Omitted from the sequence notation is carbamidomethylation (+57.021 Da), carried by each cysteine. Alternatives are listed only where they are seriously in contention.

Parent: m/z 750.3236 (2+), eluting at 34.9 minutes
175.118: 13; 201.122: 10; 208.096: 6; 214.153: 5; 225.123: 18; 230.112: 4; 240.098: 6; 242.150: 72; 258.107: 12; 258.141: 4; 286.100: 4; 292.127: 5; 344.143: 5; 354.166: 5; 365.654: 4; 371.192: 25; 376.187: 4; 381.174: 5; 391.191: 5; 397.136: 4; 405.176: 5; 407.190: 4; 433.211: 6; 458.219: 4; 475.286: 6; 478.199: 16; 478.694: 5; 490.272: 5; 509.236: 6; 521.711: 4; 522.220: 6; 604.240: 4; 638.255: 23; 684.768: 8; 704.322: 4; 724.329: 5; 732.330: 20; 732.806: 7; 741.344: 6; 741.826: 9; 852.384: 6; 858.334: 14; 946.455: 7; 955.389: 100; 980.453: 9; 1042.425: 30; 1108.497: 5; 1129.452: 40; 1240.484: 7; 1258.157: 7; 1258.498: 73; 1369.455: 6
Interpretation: LQESSPGYSCSER
Est. probability: 0.99
Mods: only the fixed ones
Formula: C60H94N18O25S
Calculated mass: 1498.6358 Da
Mass error: -2.1 ppm
Bond coverage: 8 of 12
Order not fixed by the main ion series: L1-Q2, G7-Y8, S9-C10, S11-E12
Peak labels:
| m/z | ion |
|---|---|
| 955.389 | y8 |
| 1258.498 | y11 |
| 242.150 | b2 |
| 1129.452 | y10 |
| 1042.425 | y9 |
| 371.192 | b3 |
| 638.255 | y5 |
| 225.123 | b2-NH3 |
| 478.199 | y8^2 |
| 858.334 | y7 |
| 175.118 | y1 |
| 258.107 | int. QE |
| 684.768 | y12-H2O^2 |
| 1240.484 | y11-H2O |
| 240.098 | int. QE-H2O |
| 354.166 | b3-NH3 |
| 405.176 | int. SPGY |
| 214.153 | a2 |
| 391.191 | y3 |
| 230.112 | int. QE-CO |
| 458.219 | b4 |
| 521.711 | y9^2 |

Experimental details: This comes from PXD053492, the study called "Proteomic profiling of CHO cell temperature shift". Sample from Cricetulus griseus. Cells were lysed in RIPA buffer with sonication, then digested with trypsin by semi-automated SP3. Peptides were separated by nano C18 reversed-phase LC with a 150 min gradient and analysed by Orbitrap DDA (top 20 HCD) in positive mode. Recorded for this sample: strain: CHO-K1 (monoclonal antibody producing); material: cells; medium: SFM-II; treatment: 37 °C (no shift). Digest: trypsin. Fragmentation by HCD; spectra measured on Orbitrap Eclipse.